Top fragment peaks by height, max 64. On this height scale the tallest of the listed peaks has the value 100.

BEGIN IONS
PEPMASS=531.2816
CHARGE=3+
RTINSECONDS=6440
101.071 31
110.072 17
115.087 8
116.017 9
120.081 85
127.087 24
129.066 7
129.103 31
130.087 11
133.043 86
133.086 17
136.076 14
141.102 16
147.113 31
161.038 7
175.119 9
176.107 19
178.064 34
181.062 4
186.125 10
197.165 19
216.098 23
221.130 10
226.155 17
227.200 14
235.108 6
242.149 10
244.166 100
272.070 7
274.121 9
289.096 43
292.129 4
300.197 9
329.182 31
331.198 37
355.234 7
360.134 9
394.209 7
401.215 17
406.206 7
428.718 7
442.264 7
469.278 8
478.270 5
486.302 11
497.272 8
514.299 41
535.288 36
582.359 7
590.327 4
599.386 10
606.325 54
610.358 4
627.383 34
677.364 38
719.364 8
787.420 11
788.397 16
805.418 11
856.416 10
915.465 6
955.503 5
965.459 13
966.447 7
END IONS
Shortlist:
1. (cam)-KSQLIC(cam)QAAGFSPK | moderate
2. K(cam)SQLIC(cam)QAAGFSPK | very weak
Localization is not certain.
Ion assignments (best match): 147.113 = y1, 244.166 = y2, 331.198 = y3, 478.270 = y4, 535.288 = y5, 606.325 = y6, 677.364 = y7, 805.418 = y8, 965.459 = y9, 186.125 = b1, 401.215 = b3, 514.299 = b4, 627.383 = b5, 787.420 = b6, 394.209 = b6++, 915.465 = b7, 129.103 = y1-H2O, 130.087 = y1-NH3, 226.155 = y2-H2O, 788.397 = y8-NH3, 497.272 = b4-NH3, 610.358 = b5-NH3, 486.302 = a4, 599.386 = a5, 129.066 = int. AG, 216.098 = int. SQ, 235.108 = int. FS, 242.149 = int. QL, 274.121 = int. IC(cam), 289.096 = int. C(cam)Q, 292.129 = int. GFS, 329.182 = int. SQL, 355.234 = int. QLI, 360.134 = int. C(cam)QA, 442.264 = int. SQLI, 101.071 = Q immonium, 120.081 = F immonium, 133.043 = C(cam) immonium

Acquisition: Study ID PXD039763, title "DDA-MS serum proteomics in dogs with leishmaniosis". The material is from Canis lupus familiaris. Conditions of this sample: material: serum; extract: SCX elution 100 mM NH4HCO3. The proteins underwent trypsin digestion. Acquisition instrument: Q Exactive.